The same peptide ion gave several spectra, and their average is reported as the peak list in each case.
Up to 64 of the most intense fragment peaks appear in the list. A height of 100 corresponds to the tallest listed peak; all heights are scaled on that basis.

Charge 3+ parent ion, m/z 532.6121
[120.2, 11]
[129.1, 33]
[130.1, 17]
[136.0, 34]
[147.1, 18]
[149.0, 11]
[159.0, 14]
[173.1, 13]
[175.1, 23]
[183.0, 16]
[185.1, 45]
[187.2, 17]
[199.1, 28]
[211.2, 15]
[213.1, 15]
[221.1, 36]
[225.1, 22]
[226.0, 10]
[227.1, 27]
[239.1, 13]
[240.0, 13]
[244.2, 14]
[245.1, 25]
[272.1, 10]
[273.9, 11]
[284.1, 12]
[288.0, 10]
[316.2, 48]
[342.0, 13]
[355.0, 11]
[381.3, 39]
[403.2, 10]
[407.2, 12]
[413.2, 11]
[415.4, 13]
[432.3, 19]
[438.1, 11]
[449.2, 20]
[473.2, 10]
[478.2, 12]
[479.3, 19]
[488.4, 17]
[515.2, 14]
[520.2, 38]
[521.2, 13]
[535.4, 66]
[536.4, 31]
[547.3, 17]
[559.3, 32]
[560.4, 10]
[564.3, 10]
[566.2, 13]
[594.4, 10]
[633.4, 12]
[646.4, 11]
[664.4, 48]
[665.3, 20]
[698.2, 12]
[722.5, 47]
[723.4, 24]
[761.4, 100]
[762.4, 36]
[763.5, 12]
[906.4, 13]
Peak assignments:
m/z 761.4: y7
m/z 535.4: y5
m/z 664.4: y6
m/z 722.5: b6
m/z 381.3: y7^2
m/z 762.4: y7 M+1
m/z 136.0: imm Y
m/z 559.3: b5
m/z 536.4: y5 M+1
m/z 723.4: b6 M+1
m/z 175.1: y1
m/z 665.3: y6 M+1
m/z 488.4: b4
m/z 244.2: b2
m/z 478.2: y4
m/z 633.4: b11^2
m/z 120.2: imm F
m/z 646.4: y6-H2O
m/z 438.1: y8^2
m/z 560.4: b5 M+1
Leading candidate: KDPFAYLPEGFVGR
Est. probability: 99%
Theoretical neutral mass: 1594.8144 Da
Bonds covered: 10 of 13
Order not shown by the fragments: K1-D2, P3-F4, V12-G13

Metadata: The sample comes from Zea mays. Fragmentation technique: HCD. Fragment masses are of low resolution, good to about 0.5 m/z.